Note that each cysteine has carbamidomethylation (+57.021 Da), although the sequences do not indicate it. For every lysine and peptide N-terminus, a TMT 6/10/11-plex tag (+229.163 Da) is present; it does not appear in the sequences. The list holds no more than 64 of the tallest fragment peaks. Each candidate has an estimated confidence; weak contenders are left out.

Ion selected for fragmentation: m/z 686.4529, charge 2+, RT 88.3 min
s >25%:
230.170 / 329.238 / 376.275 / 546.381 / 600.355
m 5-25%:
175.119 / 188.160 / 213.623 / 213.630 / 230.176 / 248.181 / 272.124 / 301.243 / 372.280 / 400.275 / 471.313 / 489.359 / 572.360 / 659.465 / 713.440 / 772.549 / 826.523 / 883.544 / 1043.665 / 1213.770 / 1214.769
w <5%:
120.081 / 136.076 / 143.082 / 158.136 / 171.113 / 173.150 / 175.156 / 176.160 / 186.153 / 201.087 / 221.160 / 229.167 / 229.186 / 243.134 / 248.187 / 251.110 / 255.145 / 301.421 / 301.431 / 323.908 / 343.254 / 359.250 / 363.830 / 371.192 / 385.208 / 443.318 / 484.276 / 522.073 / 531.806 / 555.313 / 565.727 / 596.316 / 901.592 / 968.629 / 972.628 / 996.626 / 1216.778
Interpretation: VAAEILGIK
Posterior probability: 99%
Formula: C58[13C]8H116N12[15N]2O16
Calculated mass: 1370.8903 Da
Error: +0.7 ppm
Matched intensity: 78%
Peak identities:
| m/z | ion |
|---|---|
| 376.275 | y1 +K |
| 489.359 | y2 +I |
| 546.381 | y3 +G |
| 659.465 | y4 +L |
| 772.549 | y5 +I |
| 901.592 | y6 +E |
| 972.628 | y7 +A |
| 1043.665 | y8 +A |
| 329.238 | b1 +V |
| 400.275 | b2 +A |
| 471.313 | b3 +A |
| 600.355 | b4 +E |
| 713.440 | b5 +I |
| 826.523 | b6 +L |
| 883.544 | b7 +G |
| 996.626 | b8 +I |
| 359.250 | y1-17 |
| 301.243 | a1 |
| 372.280 | a2 |
| 443.318 | a3 |
| 572.360 | a4 |
| 968.629 | a8 |
| 143.082 | internal-AA |
| 171.113 | internal-LG |
| 201.087 | internal-AE |
| 243.134 | internal-EI |
| 272.124 | internal-AAE |
| 385.208 | internal-AAEI |
| 230.170 | cleaved tag |

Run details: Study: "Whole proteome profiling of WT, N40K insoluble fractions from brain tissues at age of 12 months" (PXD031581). Organism(s): Mus musculus. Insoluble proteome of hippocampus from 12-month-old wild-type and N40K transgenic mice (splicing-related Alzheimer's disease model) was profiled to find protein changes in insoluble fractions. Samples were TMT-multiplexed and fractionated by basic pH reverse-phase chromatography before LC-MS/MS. Conditions of this sample: run type: fraction series; material: hippocampus; time: 12 months of age; extract: RIPA-insoluble fraction (8 M urea, 2% SDS); tmt mix: wild type and N40K transgenic; fraction: 30. enzyme=trypsin. Precursors were fragmented using HCD; instrument: Q Exactive HF.